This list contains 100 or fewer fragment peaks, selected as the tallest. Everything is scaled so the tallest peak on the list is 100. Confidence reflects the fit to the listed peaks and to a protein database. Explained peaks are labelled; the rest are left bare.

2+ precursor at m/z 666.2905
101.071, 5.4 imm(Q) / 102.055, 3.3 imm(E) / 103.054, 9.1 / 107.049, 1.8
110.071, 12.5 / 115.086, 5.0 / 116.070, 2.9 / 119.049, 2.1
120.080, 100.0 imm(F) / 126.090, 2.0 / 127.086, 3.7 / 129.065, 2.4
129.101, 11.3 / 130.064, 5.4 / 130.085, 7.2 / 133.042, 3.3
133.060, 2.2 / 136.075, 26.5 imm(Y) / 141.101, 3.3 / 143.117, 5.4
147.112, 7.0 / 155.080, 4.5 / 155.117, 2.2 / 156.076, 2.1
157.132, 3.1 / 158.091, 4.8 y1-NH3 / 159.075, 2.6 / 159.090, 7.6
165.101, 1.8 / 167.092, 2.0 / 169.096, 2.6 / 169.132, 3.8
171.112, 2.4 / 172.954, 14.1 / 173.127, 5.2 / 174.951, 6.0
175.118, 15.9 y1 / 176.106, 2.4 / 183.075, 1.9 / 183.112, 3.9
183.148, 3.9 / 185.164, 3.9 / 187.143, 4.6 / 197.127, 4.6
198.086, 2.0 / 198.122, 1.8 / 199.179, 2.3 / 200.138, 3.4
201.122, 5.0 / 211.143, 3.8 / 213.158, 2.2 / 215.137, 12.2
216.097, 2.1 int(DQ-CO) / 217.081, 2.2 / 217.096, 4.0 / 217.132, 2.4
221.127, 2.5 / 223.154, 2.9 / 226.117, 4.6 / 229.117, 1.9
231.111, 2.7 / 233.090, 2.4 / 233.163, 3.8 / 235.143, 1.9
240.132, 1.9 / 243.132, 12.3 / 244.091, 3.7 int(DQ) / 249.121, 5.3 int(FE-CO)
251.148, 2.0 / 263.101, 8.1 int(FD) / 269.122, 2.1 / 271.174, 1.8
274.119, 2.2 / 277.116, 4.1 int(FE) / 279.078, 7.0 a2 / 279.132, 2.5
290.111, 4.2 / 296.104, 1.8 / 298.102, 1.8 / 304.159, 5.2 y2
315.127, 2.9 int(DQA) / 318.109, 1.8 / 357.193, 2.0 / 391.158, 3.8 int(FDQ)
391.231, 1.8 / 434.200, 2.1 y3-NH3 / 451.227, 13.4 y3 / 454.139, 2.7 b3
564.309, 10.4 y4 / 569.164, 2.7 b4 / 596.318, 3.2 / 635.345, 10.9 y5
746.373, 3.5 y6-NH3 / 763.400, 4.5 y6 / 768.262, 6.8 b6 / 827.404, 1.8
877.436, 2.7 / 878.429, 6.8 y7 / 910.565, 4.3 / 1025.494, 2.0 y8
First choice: C(pyrocam)YFDQALFER (confidence 75%)
Measured neutral mass: 1330.566 Da

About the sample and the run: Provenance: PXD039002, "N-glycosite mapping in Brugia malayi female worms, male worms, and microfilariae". The sample was taken from Brugia malayi. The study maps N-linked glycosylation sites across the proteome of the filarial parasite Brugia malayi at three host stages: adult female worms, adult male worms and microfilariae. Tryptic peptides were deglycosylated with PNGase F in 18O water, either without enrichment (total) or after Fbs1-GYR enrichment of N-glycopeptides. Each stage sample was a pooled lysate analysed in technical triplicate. Proteolytic enzyme: trypsin. The measurements used Q Exactive as the mass spectrometer and HCD for fragmentation.